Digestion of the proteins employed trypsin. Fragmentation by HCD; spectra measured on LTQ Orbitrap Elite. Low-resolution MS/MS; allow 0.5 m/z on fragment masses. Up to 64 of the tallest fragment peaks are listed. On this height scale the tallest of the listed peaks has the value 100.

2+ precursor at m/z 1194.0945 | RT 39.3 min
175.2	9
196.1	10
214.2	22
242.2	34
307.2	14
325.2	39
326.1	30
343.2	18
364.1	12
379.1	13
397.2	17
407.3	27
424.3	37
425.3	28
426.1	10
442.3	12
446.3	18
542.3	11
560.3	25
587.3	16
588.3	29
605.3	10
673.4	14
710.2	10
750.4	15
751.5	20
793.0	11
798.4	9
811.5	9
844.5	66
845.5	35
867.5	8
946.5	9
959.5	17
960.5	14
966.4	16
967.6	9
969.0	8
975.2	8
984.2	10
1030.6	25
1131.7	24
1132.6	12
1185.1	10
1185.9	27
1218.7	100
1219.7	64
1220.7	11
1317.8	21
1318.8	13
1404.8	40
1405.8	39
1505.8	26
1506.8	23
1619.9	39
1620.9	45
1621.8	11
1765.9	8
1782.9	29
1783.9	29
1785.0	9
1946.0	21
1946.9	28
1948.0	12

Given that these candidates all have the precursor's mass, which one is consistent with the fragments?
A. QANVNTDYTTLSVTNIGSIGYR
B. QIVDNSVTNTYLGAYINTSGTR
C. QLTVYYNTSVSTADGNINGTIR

Answer: C
The matched b and y ions number 1 for A, 4 for B and 19 for C.

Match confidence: confident
Matched peaks: 1218.7 = y12 | 844.5 = y8 | 1219.7 = y12 M+1 | 1620.9 = y16 M+1 | 1404.8 = y14 | 1619.9 = y16 | 325.2 = b3-H2O | 1405.8 = y14 M+1 | 424.3 = b4-H2O | 845.5 = y8 M+1 | 242.2 = b2 | 588.3 = b5-NH3 | 1782.9 = y17 | 1783.9 = y17 M+1 | 1946.9 = y18 M+1 | 1505.8 = y15 | 1030.6 = y10 | 560.3 = y5 | 1131.7 = y11 | 1506.8 = y15 M+1 | 214.2 = a2 | 1317.8 = y13 | 1946.0 = y18 | 751.5 = b6-NH3 | 446.3 = y4 | 343.2 = b3 | 959.5 = y9 | 587.3 = b5-H2O | 966.4 = b8-NH3 | 750.4 = b6-H2O | 673.4 = y6 | 1318.8 = y13 M+1 | 442.3 = b4 | 1132.6 = y11 M+1 | 542.3 = y5-H2O | 1185.1 = p-H2O++ | 605.3 = b5 | 175.2 = y1 | 967.6 = b8-NH3 M+1 | 1765.9 = y17-NH3